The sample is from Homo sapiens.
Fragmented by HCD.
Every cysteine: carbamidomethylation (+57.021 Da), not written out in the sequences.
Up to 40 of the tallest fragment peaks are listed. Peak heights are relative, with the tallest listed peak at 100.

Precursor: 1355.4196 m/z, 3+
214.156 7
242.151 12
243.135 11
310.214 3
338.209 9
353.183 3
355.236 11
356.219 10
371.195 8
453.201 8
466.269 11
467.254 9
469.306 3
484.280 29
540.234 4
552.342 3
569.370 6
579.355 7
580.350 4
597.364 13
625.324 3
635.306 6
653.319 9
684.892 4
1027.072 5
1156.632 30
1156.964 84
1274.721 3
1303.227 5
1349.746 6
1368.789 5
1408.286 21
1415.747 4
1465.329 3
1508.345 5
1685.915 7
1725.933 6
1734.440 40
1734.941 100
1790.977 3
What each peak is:
y33^2+ isotope	1734.941
y33^2+	1734.440
b4	484.280
y27^2+	1408.286
b5	597.364
b2	242.151
b4-H2O	466.269
b3	355.236
internal-LE	243.135
internal-LLE	356.219
b3-NH3	338.209
internal-PPEESL	653.319
b4-NH3	467.254
internal-PPEE	453.201
b5-H2O	579.355
y32^2+	1685.915
a2	214.156
p-NH3^3+	1349.746
a5	569.370
y33-NH3^2+	1725.933
y12	1368.789
y29^2+	1508.345
y19^2+	1027.072
y25^2+	1303.227
y12^2+	684.892
internal-PPEES	540.234
y34^2+	1790.977
internal-LLEL	469.306
ID: QLLELPPEESLPLGPLLGDTAVIQGDTALITRPWSPAR, probability 0.90
Matched intensity: 70% | Backbone bonds with an ion: 10 of 37 | Source protein: Putative hydrolase DDAH2 (DDAH2, O95865) | Residues: 59-96 | Neutral mass: 4063.237 Da | Order taken from the database: Q1-L2, P7-E9, S10-L11, P12-L13, G14-D19, T20-D26, T27-R38